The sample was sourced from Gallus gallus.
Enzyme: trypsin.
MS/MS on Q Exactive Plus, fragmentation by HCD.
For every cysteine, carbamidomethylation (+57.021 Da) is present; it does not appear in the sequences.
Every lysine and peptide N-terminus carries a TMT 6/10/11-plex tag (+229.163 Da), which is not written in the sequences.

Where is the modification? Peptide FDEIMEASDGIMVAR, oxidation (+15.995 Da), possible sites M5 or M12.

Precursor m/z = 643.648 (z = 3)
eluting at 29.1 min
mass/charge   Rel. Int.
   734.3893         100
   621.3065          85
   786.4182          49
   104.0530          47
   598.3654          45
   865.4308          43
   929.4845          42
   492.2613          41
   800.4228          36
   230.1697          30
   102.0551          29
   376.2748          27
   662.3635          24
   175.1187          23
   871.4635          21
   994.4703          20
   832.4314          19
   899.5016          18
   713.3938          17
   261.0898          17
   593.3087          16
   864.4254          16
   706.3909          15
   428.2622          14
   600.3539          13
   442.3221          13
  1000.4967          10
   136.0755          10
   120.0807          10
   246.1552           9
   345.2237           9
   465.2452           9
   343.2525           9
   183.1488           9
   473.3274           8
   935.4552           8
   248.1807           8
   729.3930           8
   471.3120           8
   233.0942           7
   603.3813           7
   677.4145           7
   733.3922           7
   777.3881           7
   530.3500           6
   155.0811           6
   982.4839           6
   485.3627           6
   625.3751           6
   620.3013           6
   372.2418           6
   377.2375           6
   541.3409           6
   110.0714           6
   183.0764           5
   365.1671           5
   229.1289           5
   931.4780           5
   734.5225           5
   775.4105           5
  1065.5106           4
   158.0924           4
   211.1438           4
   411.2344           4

The evidence from y6 at 662.3635, b5 at 865.4308 and b6 at 994.4703 fits M12 and not M5. The modified residue is M12: FDEIMEASDGIM(ox)VAR.

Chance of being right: 0.99
Assigned peaks: {"b4": 734.39, "b3": 621.31, "Imm-M": 104.05, "y6-CH4SO": 598.37, "b5": 865.43, "b2": 492.26, "y8-CH4SO": 800.42, "intact tag": 230.17, "Imm-E": 102.06, "y6": 662.36, "y1": 175.12, "y9-CH4SO": 871.46, "b6": 994.47, "y7-CH4SO": 713.39, "internal ME": 261.09, "a3": 593.31, "y8": 864.43, "a4": 706.39, "y4-CH4SO": 428.26, "y10-CH4SO": 1000.50, "Imm-F": 120.08, "y2": 246.16, "y3": 345.22, "y9": 935.46, "internal ME-CO": 233.09, "y7": 777.39, "b1": 377.24, "y5-CH4SO": 541.34, "y2-NH3": 229.13, "b7": 1065.51, "y1-NH3": 158.09}